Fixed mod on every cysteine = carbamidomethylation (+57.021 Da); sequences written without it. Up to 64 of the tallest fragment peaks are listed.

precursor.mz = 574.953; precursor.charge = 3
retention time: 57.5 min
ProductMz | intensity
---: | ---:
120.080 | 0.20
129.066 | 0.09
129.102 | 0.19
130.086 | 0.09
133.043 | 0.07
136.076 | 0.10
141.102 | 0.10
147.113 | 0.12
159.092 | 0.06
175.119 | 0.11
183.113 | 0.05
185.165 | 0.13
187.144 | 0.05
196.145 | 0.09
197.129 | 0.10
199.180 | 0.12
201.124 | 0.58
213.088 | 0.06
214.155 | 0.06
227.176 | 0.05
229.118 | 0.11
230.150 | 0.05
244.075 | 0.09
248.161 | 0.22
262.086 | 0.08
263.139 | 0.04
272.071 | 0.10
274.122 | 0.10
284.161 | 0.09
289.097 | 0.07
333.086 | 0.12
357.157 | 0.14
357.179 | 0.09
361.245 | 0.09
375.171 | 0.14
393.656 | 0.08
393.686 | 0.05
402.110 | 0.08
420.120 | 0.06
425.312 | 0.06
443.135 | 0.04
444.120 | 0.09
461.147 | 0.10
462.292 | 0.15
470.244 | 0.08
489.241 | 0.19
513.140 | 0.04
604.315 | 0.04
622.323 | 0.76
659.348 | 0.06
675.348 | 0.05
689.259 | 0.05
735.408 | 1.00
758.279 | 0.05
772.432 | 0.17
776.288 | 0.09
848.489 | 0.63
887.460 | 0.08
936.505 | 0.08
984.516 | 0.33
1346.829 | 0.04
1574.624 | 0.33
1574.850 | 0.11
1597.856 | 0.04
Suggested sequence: DIQCGDSVIICTITK
Estimated confidence: 0.99
Other possibilities: none
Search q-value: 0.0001
Protein's organism: Schistosoma mansoni
Measured neutral mass: 1721.837 Da
Marked peaks:
mz,ion
129.102,y1-H2O
130.086,y1-NH3
133.043,imm(C(cam))
147.113,y1
199.180,internal II-CO
201.124,a2
227.176,internal II
229.118,b2
230.150,y2-H2O
244.075,internal CT-H2O
248.161,y2
262.086,internal CT
274.122,internal IC
289.097,internal QC
333.086,internal CGD
357.157,internal ICT-H2O
357.179,b3
361.245,y3
375.171,internal ICT
420.120,internal CGDS
461.147,internal QCGD
462.292,y4
604.315,y5-H2O
622.323,y5
689.259,b6
735.408,y6
758.279,b7-H2O
776.288,b7
848.489,y7

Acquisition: Taxonomy: Schistosoma mansoni. Recorded for this sample: material: esophageal fragment; time: adult, 45 days after mouse infection. Proteolytic enzyme: trypsin.